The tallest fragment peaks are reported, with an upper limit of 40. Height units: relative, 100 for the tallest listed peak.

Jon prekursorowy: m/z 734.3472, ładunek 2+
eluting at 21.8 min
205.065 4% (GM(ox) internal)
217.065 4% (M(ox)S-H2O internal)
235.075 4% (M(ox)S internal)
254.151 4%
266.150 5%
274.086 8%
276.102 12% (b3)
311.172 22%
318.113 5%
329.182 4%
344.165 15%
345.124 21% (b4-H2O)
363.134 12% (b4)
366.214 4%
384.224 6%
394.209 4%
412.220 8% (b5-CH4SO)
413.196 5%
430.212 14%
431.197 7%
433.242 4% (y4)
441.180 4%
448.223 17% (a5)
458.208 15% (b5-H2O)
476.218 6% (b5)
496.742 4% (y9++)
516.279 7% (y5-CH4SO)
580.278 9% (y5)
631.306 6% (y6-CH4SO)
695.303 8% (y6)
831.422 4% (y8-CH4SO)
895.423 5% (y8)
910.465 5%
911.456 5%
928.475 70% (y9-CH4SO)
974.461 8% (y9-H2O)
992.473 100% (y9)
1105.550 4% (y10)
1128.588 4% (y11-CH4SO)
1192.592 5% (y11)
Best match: AGM(ox)SLPSIDM(ox)NTAK
Estimated confidence: 99%
Modified residues: oxidation on M3 and oxidation on M10
Formula: C59H102N16O23S2
Precursor mass error: +3.6 ppm
Backbone bonds with an ion: 7 of 13
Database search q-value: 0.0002
Measured neutral mass: 1466.680 Da

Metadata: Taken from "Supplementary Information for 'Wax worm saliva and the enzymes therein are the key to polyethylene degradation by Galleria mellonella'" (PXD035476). This sample is of Galleria mellonella origin. Experimental condition: material: saliva; time: larva; medium: beeswax. Proteolysis was carried out with trypsin. Spectra from Q Exactive HF.